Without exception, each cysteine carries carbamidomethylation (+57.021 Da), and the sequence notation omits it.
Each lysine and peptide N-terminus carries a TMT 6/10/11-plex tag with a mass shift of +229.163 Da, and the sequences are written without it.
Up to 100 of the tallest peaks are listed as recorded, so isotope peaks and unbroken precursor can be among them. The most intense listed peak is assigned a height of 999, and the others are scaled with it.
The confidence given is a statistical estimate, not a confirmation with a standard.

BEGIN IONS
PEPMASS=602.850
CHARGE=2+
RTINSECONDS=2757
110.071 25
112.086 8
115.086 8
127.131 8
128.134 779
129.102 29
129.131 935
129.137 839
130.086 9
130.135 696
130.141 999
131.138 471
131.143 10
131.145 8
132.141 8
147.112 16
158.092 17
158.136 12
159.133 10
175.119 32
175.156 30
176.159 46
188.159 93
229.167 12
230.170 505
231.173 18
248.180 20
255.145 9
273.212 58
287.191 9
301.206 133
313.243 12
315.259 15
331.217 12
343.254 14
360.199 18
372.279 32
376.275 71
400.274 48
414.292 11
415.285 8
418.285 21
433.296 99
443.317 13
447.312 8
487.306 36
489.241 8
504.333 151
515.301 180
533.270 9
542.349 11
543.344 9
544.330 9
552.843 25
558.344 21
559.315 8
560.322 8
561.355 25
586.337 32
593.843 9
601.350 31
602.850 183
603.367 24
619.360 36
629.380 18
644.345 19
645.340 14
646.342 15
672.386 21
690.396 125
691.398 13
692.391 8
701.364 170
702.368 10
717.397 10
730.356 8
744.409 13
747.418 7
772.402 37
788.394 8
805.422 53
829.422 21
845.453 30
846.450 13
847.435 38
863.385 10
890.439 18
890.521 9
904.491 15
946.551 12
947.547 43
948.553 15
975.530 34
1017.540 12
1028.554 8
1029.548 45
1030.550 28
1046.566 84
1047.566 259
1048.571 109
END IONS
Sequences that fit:
1. AVN(+0.98)EQGK 0.99
Theoretical neutral mass: 1203.6865 Da | Explained intensity: 77% | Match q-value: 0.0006 | Protein: Prostaglandin E synthase 2 (PTGES2, Q9H7Z7) | Position in protein: 194-200 | Neutral mass: 1203.685 Da | Order not fixed by the main ion series: none
Ions assigned: {"127.131": "reporter ion", "128.134": "reporter ion", "129.131": "reporter ion", "129.137": "reporter ion", "130.135": "reporter ion", "130.141": "reporter ion", "131.138": "reporter ion", "131.143": "reporter ion", "131.145": "reporter ion", "132.141": "reporter ion iso1", "230.170": "tag ion", "231.173": "tag ion iso1", "273.212": "a1", "301.206": "b1", "372.279": "a2", "376.275": "y1", "400.274": "b2", "415.285": "y2-H2O", "433.296": "y2", "487.306": "a3", "515.301": "b3", "543.344": "y3-H2O", "544.330": "y3-NH3", "561.355": "y3", "593.843": "p-H2O(2+)", "602.850": "p(2+)", "644.345": "b4", "672.386": "y4-H2O", "690.396": "y4", "691.398": "y4 iso1", "744.409": "a5", "772.402": "b5", "788.394": "y5-NH3", "805.422": "y5", "829.422": "b6", "904.491": "y6"}

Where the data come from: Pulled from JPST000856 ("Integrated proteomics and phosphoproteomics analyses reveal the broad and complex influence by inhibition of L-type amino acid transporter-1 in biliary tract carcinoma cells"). organism=Homo sapiens. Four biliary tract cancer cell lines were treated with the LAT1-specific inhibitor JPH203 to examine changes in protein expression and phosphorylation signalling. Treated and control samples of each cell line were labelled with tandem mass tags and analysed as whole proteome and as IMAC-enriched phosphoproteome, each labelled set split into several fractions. Experimental condition: strain: KKU-100; material: biliary tract cancer cells; extract: whole proteome. Protease for the digest: trypsin. Instrument = Q Exactive.